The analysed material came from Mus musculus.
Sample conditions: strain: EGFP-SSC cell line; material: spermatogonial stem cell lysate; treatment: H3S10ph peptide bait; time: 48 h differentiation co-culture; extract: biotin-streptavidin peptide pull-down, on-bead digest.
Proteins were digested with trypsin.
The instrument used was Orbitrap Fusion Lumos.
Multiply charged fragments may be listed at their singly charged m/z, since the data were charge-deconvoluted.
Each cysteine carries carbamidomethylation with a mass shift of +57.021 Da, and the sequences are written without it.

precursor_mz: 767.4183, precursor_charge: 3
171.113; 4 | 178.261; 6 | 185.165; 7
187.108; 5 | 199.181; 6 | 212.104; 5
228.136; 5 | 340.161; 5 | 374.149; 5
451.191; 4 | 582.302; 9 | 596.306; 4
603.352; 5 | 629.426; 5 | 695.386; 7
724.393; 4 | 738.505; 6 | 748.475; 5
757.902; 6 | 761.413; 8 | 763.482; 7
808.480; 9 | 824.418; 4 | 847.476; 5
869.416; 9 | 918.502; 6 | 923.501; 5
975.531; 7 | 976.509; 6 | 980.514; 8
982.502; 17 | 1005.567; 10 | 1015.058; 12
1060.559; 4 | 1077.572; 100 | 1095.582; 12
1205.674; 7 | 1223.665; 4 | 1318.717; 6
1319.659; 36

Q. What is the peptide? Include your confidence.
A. IGTPTHDFLLKPGDLLYFPR
Certainty: 0.99

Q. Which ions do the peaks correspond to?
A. 171.113 = b2, 451.191 = internal PTHD, 582.302 = y4, 695.386 = y5, 761.413 = precursor-H2O^3+, 808.480 = y6, 847.476 = y14^2+, 869.416 = b8, 923.501 = y7, 980.514 = y8, 982.502 = b9, 1015.058 = b18^2+, 1060.559 = y9-NH3, 1077.572 = y9, 1095.582 = b10, 1205.674 = y10, 1223.665 = b11

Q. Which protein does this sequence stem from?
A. Ribosomal oxygenase 2 (Riox2, Q8CD15), residues 217 to 236.

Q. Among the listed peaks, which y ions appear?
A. y4, y5, y6, y7, y8, y9, y10 and y14.

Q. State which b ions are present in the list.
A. b2, b8, b9, b10, b11 and b18.

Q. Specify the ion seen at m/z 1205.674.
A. It is y10 at m/z 1205.674: the last 10 residues (KPGDLLYFPR), charge 1+.